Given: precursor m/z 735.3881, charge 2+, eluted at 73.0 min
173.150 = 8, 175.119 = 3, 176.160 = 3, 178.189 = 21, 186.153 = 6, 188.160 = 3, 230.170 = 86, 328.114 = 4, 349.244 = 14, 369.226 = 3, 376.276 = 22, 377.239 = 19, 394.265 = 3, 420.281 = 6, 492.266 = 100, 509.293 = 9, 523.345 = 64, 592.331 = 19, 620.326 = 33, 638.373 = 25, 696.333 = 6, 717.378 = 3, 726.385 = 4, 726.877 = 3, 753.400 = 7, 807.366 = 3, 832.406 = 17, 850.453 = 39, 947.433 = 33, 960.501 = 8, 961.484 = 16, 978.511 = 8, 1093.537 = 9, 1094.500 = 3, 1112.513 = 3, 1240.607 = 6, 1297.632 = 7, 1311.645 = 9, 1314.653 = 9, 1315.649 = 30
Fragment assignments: 376.276 (y(1) +K(tmt)), 523.345 (y(2) +F), 638.373 (y(3) +D), 753.400 (y(4) +D), 850.453 (y(5) +P), 978.511 (y(6) +Q), 1093.537 (y(7) +D), 377.239 (b(1) +(tmt)-F), 492.266 (b(2) +D), 620.326 (b(3) +Q), 717.378 (b(4) +P), 832.406 (b(5) +D), 947.433 (b(6) +D), 1094.500 (b(7) +F), 960.501 (y(6)-H2O), 961.484 (y(6)-NH3), 349.244 (a(1)), 592.331 (a(3)), 726.385 (p-H2O^2+), 726.877 (p-NH3^2+), 328.114 (int. PDD), 230.170 (tag ion)
Suggested sequence: (tmt)-FDQPDDFK(tmt) 99%
Modifications: a TMT 6/10/11-plex tag on the N-terminus and a TMT 6/10/11-plex tag on K8 | Molecular formula: C62[13C]8H102N12[15N]2O20 | Theoretical neutral mass: 1468.7604 Da | Error: +0.9 ppm | Explained intensity: 80% | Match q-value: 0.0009 | Protein: Basement membrane-specific heparan sulfate proteoglycan core protein (HSPG2, P98160) | Position in protein: 544-551 | Observed mass: 1468.762 Da

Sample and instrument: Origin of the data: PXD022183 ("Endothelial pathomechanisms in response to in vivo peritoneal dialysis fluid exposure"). Sample origin: Homo sapiens. enzyme=trypsin. Spectra were recorded on Q Exactive using HCD fragmentation.